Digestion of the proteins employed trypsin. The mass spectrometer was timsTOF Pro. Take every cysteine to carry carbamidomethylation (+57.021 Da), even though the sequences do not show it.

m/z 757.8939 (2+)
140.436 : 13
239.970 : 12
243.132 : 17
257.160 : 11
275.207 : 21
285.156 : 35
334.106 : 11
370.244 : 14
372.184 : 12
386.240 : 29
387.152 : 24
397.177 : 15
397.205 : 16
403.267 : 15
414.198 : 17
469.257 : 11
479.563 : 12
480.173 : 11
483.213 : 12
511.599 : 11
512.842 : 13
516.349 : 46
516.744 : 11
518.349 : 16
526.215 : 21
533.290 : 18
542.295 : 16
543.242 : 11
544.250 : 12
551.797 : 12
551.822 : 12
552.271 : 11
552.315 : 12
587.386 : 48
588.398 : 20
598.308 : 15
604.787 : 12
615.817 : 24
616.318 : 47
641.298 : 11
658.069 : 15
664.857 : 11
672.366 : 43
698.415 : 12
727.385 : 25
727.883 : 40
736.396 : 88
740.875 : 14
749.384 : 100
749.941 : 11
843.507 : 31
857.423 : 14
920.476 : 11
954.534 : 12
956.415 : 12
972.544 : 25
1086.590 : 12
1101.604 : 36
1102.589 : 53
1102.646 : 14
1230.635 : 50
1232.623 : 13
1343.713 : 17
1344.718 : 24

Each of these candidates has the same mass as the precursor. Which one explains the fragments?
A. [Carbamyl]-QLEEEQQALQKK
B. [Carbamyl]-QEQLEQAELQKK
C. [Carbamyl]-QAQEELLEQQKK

A fits best. The b and y ions that match come to 14 for A, 5 for B and 4 for C.

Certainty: 0.85
Ion assignments: 275.21 [y2 +KK], 403.27 [y3 +Q], 516.35 [y4 +L], 587.39 [y5 +A], 843.51 [y7 +QQ], 972.54 [y8 +E], 1101.60 [y9 +E], 1230.64 [y10 +E], 615.82 [y10^2+], 1343.71 [y11 +L], 672.37 [y11^2+], 285.16 [b2 +[Carbamyl]-QL], 414.20 [b3 +E], 543.24 [b4 +E], 386.24 [y3-NH3], 698.42 [y6-NH3], 954.53 [y8-H2O], 542.30 [y9-H2O^2+], 397.18 [b3-NH3], 526.22 [b4-NH3], 257.16 [a2], 749.38 [precursor-NH3^2+], 243.13 [LE internal], 370.24 [LQK internal], 387.15 [EEQ internal], 1344.72 [y11 isotope]